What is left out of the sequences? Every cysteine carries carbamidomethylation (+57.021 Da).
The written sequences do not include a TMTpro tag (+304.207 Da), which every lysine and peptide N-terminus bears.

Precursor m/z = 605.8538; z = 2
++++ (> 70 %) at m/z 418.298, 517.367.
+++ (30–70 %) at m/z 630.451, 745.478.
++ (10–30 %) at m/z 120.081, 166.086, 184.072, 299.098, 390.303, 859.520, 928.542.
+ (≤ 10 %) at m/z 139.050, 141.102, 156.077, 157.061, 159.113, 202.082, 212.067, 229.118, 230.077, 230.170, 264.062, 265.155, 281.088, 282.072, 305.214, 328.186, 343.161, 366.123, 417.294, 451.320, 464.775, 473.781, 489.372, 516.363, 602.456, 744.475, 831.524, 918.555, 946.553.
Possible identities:
  IVLDNSVF [99%]
Modified residues: only the fixed ones | Molecular formula: C50[13C]7H92N10[15N]2O16 | Precursor error: +0.1 ppm | Bonds covered: 7 of 7 | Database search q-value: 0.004 | Measured neutral mass: 1209.693 Da | Order not fixed by the main ion series: none
Identified fragments:
Imm-F: 120.081
y1: 166.086
int NS-H2O: 184.072
int NS: 202.082
int LD: 229.118
int DN: 230.077
y2: 265.155
intact tag: 305.214
int VLD: 328.186
int LDN: 343.161
a1: 390.303
b1: 418.298
a2: 489.372
b2: 517.367
a3: 602.456
b3: 630.451
b4: 745.478
a5: 831.524
b5: 859.520
a6: 918.555
b6-H2O: 928.542
b6: 946.553

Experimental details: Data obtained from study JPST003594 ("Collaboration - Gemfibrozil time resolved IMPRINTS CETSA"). The origin of the sample is Homo sapiens. Time-resolved IMPRINTS-CETSA (thermal shift proteomics) study of PC3 prostate cancer cells treated with 1 mM gemfibrozil, to find proteins whose thermal stability changes over time after treatment. DMSO control and four treatment times (30 min, 2 h, 6 h, 12 h) in three biological replicates were TMT16-multiplexed per heating temperature and fractionated before LC-MS. The sample: strain: PC3; fraction: 12. Cleavage enzyme: trypsin. Instrument used: Q Exactive. Fragmentation used: HCD.